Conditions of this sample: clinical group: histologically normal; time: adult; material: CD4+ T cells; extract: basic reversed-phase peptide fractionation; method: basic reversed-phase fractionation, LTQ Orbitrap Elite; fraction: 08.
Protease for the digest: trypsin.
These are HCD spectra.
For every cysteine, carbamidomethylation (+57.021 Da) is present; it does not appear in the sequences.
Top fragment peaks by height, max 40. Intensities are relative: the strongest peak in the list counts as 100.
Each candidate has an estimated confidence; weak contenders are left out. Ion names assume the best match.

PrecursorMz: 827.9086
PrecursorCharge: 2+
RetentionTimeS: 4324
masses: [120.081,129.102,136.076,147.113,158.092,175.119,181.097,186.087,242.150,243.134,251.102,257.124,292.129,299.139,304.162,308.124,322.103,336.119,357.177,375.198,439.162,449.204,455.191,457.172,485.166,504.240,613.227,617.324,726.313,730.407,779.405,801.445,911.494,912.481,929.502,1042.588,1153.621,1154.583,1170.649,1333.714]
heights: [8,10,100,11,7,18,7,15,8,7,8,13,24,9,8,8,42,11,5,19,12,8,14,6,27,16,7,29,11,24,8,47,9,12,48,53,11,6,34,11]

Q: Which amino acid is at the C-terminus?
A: R, arginine.

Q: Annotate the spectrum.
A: 136.08 (imm(Y)), 158.09 (y1-NH3), 175.12 (y1), 242.15 (int. QL), 243.13 (int. LE), 292.13 (int. YQ), 304.16 (y2), 322.10 (b2), 375.20 (y3), 455.19 (int. YYQ), 457.17 (a3), 485.17 (b3), 504.24 (y4), 613.23 (b4), 617.32 (y5), 726.31 (b5), 730.41 (y6), 801.45 (y7), 911.49 (y8-H2O), 912.48 (y8-NH3), 929.50 (y8), 1042.59 (y9), 1153.62 (y10-NH3), 1170.65 (y10), 1333.71 (y11)

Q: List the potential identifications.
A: [+43.0058]-DYYQLQAILEAER
Estimated confidence: 99%

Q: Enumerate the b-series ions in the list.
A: b2, b3, b4 and b5.